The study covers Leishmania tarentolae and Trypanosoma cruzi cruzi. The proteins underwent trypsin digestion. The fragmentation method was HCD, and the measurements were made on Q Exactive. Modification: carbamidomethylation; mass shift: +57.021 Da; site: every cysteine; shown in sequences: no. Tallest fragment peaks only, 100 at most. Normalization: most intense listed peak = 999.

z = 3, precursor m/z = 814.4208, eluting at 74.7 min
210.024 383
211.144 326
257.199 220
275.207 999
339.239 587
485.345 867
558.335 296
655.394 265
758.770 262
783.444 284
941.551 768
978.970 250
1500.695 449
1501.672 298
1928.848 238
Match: RAISVQQYQCEHPEMVPLKK
How sure: very likely, 90%
Molecular formula: C106H173N31O31S2
Monoisotopic mass: 2440.2355 Da
Precursor error: +2.1 ppm
Share of listed intensity explained: 77%
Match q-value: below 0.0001
Protein's organism: Leishmania tarentolae
Stretches of unproven order: R1-Q6, Y8-H12, P13-V16, P17-L18
Labelled peaks: 275.207 is y2 | 485.345 is y4 | 941.551 is y8 | 655.394 is b6 | 783.444 is b7 | 1500.695 is b12 | 978.970 is b16^2 | 257.199 is y2-18 | 211.144 is internal-PL | 339.239 is internal-PLK